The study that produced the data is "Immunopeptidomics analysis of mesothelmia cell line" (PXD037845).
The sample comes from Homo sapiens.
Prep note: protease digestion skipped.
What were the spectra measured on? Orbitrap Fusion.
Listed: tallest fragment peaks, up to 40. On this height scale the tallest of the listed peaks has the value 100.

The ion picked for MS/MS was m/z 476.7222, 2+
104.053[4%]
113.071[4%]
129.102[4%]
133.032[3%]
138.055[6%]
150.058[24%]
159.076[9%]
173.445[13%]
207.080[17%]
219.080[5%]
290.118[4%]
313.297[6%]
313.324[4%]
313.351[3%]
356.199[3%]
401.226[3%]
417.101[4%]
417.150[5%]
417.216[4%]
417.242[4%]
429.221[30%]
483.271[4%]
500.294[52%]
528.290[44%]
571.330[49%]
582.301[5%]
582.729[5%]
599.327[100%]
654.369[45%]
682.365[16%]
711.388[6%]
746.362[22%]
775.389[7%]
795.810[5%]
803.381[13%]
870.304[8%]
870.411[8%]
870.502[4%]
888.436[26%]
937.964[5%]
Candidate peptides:
  RTNGVAM[Oxidation]GM	confident, 99%
Mods: oxidation on M7 | Elemental formula: C36H65N13O13S2 | Calculated mass: 951.4266 Da | Explained intensity: 68% | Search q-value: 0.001 | Organism: Homo sapiens | Observed mass: 951.430 Da
What each peak is:
- y1, 150.058
- y2, 207.080
- b4, 429.221
- b5, 528.290
- b6, 599.327
- b7, 746.362
- b8, 803.381
- y3-CH4SO, 290.118
- b6-NH3, 582.301
- b7-CH4SO, 682.365
- a4, 401.226
- a5, 500.294
- a6, 571.330
- a8, 775.389
- int. AM[Oxidation], 219.080
- imm(M), 104.053